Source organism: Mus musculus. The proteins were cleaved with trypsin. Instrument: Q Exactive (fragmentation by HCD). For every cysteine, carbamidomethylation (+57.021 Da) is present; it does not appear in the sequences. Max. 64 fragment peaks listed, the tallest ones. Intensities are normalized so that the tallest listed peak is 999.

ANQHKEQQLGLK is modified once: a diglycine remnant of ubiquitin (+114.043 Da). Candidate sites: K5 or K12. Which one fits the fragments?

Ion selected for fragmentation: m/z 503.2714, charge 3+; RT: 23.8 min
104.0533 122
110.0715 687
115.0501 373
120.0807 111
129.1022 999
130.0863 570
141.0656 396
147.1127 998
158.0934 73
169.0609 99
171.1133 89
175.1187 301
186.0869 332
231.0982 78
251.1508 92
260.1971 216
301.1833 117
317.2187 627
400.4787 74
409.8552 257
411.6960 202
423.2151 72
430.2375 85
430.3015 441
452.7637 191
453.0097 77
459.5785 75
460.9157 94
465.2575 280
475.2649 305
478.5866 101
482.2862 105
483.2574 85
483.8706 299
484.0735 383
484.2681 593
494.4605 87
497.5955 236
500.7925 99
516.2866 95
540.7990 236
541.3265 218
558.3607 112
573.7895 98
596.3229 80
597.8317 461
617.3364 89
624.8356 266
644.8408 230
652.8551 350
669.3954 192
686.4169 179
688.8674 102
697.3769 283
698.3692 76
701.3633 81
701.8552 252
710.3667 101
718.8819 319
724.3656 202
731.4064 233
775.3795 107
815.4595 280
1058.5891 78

Checked against y1 at 147.1127, y3 at 317.2187 and y4 at 430.3015: K5 fits, no fit for K12. The modification resides on K5; written in full, ANQHK[GG]EQQLGLK.

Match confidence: near certain, 99%
Annotated peaks: y1-H2O (129.1022); y1 (147.1127); Imm-H (110.0715); y3 (317.2187); y1-NH3 (130.0863); y9 2+ (597.8317); y4 (430.3015); y10-H2O 2+ (652.8551); b2 (186.0869); y11 2+ (718.8819); y7 (815.4595); precursor-NH3 3+ (497.5955); y2 (260.1971); b6 2+ (411.6960); y6-NH3 (669.3954); y6 (686.4169); y5 (558.3607); y11-NH3 2+ (710.3667); b2-NH3 (169.0609); int LG (171.1133); a2 (158.0934)